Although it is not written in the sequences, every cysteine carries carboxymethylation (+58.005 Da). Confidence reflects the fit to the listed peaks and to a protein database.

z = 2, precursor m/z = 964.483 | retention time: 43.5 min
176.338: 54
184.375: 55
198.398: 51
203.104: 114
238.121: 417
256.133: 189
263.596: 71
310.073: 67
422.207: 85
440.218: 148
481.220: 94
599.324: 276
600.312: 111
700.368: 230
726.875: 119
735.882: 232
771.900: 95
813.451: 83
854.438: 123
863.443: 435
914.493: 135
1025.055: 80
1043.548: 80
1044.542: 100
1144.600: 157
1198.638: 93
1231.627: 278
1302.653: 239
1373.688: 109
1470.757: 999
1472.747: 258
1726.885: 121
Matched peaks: 599.32 is y5 | 700.37 is y6 +T | 813.45 is y7 +L | 914.49 is y8 +T | 1043.55 is y9 +E | 1144.60 is y10 +T | 1231.63 is y11 +S | 1302.65 is y12 +A | 1373.69 is y13 +A | 1470.76 is y14 +P | 735.88 is y14^2 | 863.44 is y17^2 +PSA | 203.10 is b2 +TT | 726.88 is y14-H2O^2 | 854.44 is y17-H2O^2 | 440.22 is b5-H2O | 238.12 is internal PSA-H2O | 256.13 is internal PSA
Best candidate: TTPSAPAASTETLTPTPER
Confidence: firm, 99%
Chemical formula: C81H134N22O32 | Intensity explained: 77% | From protein: Proline-serine-threonine phosphatase-interacting protein 1 (Pstpip1, P97814) | Measured neutral mass: 1926.951 Da

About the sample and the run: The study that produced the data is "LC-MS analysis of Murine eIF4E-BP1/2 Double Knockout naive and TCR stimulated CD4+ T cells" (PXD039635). Source species: Mus musculus. Recorded for this sample: material: CD4+ T cells. The protease here was trypsin. The data come from Orbitrap Fusion.